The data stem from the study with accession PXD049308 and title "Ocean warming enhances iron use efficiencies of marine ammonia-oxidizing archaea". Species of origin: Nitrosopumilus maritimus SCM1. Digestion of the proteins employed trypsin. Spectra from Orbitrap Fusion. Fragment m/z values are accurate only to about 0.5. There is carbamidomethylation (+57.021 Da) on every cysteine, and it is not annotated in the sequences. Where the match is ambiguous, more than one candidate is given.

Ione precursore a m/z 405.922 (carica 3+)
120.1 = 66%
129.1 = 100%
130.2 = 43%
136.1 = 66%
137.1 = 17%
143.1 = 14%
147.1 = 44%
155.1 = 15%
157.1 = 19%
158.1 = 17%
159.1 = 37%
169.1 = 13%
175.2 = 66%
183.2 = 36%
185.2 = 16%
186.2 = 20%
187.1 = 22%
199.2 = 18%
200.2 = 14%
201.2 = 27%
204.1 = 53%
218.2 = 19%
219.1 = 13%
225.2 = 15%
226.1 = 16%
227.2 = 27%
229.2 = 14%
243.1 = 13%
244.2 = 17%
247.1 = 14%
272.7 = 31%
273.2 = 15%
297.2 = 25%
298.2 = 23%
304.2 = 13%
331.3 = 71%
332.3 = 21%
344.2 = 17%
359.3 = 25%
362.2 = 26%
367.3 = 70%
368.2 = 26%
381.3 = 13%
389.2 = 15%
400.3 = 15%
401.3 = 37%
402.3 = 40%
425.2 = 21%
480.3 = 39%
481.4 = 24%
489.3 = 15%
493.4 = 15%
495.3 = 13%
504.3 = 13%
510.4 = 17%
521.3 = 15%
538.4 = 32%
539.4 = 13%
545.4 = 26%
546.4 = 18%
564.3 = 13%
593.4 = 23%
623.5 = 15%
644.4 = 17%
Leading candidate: IKNPGLILYGK
Confidence in the match: 0.99
Other possibilities: -
Modifications: none | Calculated monoisotopic mass: 1214.7387 Da | Explained intensity: 32% | Backbone bonds with an ion: 7 of 10 | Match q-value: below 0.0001
Peak annotations: 129.1 is y1-H2O | 136.1 is immonium Y | 147.1 is y1 | 186.2 is y2-H2O | 204.1 is y2 | 225.2 is b2-NH3 | 227.2 is b4++ | 297.2 is y5++ | 367.3 is y3 | 425.2 is b8++ or a4 | 480.3 is y4 | 510.4 is b5 | 593.4 is y5 | 623.5 is b6